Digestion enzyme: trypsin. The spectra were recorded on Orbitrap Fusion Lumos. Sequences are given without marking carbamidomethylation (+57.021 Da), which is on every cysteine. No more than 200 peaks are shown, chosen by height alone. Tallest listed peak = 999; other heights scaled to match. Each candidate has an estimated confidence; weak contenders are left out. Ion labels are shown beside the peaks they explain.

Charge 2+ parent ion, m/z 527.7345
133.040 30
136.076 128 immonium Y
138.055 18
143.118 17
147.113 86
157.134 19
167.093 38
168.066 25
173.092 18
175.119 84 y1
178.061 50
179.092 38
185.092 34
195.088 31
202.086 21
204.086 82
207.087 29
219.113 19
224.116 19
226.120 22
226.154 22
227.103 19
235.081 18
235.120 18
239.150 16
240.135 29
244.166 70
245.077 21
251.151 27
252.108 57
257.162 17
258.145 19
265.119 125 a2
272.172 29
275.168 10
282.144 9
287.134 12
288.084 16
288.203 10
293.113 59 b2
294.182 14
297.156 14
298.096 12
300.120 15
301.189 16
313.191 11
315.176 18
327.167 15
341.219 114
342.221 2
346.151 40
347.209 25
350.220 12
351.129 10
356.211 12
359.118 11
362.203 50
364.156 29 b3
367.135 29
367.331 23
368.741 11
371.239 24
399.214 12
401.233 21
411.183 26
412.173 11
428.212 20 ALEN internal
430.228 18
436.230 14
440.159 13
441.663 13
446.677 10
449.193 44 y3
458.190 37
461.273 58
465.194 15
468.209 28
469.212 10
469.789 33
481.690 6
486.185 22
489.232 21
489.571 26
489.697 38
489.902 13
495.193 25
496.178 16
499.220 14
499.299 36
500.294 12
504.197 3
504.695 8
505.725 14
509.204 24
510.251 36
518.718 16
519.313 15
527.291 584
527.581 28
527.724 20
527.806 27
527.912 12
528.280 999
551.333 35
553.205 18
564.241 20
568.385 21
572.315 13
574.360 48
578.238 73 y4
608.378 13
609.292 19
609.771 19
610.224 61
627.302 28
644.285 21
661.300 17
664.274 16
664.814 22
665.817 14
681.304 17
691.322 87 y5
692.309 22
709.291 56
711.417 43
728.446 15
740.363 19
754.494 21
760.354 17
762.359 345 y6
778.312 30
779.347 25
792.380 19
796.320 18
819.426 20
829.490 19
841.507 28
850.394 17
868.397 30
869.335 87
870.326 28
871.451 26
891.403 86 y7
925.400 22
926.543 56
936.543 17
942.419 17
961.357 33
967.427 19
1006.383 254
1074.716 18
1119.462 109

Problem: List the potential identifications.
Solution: YEALENCR, confident